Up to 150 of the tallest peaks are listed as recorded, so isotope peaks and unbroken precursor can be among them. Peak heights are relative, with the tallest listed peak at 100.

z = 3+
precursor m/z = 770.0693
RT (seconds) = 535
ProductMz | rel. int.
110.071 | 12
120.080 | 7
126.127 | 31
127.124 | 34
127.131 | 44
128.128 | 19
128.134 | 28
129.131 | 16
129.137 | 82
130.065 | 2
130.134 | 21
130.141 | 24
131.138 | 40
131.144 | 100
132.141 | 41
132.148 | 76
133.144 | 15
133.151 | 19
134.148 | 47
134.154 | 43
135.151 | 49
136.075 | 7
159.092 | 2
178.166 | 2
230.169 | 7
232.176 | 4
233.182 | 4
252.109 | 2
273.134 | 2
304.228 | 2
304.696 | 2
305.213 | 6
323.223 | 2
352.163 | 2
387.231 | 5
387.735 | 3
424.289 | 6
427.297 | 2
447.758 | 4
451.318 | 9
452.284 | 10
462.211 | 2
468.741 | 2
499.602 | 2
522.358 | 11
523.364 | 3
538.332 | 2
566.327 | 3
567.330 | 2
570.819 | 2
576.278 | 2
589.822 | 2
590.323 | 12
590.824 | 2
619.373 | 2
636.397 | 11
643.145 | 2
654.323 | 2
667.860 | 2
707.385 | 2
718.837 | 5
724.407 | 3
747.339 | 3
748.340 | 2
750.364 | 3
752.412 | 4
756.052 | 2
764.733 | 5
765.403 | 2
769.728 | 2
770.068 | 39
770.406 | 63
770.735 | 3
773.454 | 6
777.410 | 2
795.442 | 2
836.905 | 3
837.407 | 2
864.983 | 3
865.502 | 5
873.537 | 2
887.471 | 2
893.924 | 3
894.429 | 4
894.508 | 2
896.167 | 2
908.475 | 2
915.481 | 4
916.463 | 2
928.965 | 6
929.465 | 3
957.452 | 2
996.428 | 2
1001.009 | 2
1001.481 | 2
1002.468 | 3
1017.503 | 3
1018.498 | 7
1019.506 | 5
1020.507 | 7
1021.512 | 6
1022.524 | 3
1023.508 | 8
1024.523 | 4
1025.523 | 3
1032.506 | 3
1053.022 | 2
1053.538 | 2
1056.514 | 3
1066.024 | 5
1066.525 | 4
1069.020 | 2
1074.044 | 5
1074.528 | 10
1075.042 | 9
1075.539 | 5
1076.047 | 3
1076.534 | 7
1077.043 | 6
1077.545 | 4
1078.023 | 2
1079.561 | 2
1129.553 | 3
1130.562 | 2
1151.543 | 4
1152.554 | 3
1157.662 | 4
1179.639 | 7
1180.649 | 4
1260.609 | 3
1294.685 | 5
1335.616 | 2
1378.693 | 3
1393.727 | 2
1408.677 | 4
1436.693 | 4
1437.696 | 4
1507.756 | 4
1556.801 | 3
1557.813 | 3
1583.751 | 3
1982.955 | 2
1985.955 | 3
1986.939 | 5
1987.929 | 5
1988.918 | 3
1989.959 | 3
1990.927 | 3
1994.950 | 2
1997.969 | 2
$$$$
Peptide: unidentified

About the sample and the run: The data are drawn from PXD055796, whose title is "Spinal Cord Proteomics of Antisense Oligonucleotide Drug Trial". Sample: Homo sapiens. Sample details: run type: fraction series; material: spinal cord tissue; extract: high-pH reversed-phase peptide fraction; fraction: 05. Digestion was done with trypsin. Note that the data were acquired on Orbitrap Astral with HCD fragmentation.